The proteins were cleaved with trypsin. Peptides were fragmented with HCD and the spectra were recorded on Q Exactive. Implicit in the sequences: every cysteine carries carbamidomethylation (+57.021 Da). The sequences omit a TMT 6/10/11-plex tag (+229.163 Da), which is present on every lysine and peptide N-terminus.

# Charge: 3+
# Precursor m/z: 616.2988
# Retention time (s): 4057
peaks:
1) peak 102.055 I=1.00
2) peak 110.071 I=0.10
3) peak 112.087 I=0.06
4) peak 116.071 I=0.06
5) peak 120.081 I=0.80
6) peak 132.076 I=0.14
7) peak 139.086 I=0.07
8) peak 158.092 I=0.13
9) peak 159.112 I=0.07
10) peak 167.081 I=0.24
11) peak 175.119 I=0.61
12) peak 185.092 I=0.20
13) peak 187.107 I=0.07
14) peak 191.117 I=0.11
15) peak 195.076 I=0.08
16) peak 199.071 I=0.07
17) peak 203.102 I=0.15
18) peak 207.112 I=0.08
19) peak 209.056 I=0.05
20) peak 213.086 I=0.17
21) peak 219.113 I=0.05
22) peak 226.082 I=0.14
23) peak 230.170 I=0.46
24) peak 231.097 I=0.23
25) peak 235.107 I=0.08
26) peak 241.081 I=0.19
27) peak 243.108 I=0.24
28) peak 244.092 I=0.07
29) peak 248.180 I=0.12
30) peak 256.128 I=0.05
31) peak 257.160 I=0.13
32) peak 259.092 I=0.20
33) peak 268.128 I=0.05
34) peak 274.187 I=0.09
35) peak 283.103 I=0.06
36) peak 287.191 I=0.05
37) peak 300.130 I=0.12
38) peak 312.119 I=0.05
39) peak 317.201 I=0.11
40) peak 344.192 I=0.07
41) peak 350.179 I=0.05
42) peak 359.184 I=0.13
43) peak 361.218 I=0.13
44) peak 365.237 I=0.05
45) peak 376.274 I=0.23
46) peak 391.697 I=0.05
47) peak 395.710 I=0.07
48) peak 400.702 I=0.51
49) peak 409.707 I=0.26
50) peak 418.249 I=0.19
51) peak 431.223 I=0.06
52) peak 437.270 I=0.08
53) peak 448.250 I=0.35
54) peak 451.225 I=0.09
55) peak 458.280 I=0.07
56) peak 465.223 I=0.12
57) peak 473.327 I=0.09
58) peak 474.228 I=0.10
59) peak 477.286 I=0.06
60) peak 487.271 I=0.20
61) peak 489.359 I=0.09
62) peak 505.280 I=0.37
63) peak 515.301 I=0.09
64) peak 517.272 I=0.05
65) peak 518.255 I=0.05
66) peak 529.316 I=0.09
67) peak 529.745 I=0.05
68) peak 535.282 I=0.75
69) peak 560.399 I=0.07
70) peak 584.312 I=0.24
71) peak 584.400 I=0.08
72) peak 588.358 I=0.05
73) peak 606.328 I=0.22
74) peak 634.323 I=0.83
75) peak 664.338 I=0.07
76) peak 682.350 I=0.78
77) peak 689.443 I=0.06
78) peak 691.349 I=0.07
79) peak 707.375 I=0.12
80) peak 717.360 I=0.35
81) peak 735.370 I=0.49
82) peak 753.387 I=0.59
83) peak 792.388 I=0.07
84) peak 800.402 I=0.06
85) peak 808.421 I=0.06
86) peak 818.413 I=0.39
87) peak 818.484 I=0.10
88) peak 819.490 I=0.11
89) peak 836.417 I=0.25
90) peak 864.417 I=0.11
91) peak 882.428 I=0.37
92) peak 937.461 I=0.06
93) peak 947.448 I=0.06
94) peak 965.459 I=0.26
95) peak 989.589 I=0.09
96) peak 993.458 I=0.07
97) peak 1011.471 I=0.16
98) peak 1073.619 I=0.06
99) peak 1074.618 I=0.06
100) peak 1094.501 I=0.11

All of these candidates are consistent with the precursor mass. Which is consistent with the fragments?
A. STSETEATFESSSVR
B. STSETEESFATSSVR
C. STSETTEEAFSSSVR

It is C, STSETTEEAFSSSVR. Matched b and y ions: 12 for A, 11 for B and 17 for C.

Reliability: confident, 99%
Fragment ions:
102.06	imm. E
112.09	imm. R-NH3
120.08	imm. F
158.09	y1-NH3
159.11	int(SV-CO)
175.12	y1
185.09	int(TT-H2O)
187.11	int(SV)
191.12	int(AF-CO)
203.10	int(TT)
207.11	int(FS-CO)
213.09	int(ET-H2O)
219.11	int(AF)
230.17	intact tag
231.10	int(ET)
235.11	int(FS)
241.08	int(EE-H2O)
257.16	y2-NH3
259.09	int(EE)
274.19	y2
317.20	b1
344.19	y3-NH3
361.22	y3
418.25	b2
431.22	y4-NH3
448.25	y4
477.29	a3
487.27	b3-H2O
505.28	b3
517.27	y5-H2O
518.26	y5-NH3
535.28	y5
606.33	a4
634.32	b4
664.34	y6-H2O
682.35	y6
707.38	a5
717.36	b5-H2O
735.37	b5
753.39	y7
808.42	a6
818.41	b6-H2O
836.42	b6
864.42	y8-H2O
882.43	y8
937.46	a7
947.45	b7-H2O
965.46	b7
993.46	y9-H2O
1011.47	y9
1094.50	b8